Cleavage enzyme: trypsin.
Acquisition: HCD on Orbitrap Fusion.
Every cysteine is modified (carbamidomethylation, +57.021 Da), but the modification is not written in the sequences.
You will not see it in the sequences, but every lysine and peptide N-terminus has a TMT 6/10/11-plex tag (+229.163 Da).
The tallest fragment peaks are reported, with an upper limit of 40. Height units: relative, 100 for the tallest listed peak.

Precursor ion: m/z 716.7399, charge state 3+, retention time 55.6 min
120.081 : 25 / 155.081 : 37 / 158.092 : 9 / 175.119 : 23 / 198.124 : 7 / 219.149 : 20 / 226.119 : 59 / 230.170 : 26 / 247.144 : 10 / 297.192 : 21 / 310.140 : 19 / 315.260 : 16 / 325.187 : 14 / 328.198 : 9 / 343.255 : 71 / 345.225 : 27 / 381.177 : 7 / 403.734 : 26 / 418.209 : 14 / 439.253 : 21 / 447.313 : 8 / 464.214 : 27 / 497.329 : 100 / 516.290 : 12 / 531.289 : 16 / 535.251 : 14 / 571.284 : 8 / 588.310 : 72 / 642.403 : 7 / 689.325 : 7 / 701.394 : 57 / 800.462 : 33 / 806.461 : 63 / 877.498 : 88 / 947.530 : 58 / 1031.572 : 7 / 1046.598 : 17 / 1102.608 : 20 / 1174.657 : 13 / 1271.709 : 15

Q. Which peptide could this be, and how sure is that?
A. LPGPPDAPGAVFVLGGEGLR
Estimated confidence: very strong
Competing matches: none

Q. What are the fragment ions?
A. 175.119 -> y1; 345.225 -> y3; 531.289 -> y5; 588.310 -> y6; 701.394 -> y7; 800.462 -> y8; 947.530 -> y9; 1046.598 -> y10; 1174.657 -> y12; 1271.709 -> y13; 343.255 -> b1; 497.329 -> b3; 806.461 -> b6; 877.498 -> b7; 1031.572 -> b9; 1102.608 -> b10; 158.092 -> y1-NH3; 328.198 -> y3-NH3; 571.284 -> y6-NH3; 315.260 -> a1; 155.081 -> int. PG; 219.149 -> int. VF-CO; 226.119 -> int. APG; 247.144 -> int. VF; 310.140 -> int. PPD; 325.187 -> int. PGAV; 381.177 -> int. PPDA; 464.214 -> int. PGPPD; 535.251 -> int. PGPPDA; 120.081 -> imm F; 230.170 -> cleaved tag

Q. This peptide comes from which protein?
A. Chronophin (Pdxp, Q8VD52), residues 100 to 119.

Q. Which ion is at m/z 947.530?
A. The ion at m/z 947.530 is y9, corresponding to the last 9 residues (FVLGGEGLR), charge 1+.

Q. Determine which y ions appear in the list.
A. y1, y3, y5, y6, y7, y8, y9, y10, y12 and y13.

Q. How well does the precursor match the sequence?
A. By calculation the m/z is 716.7387, which means an error of +1.7 ppm.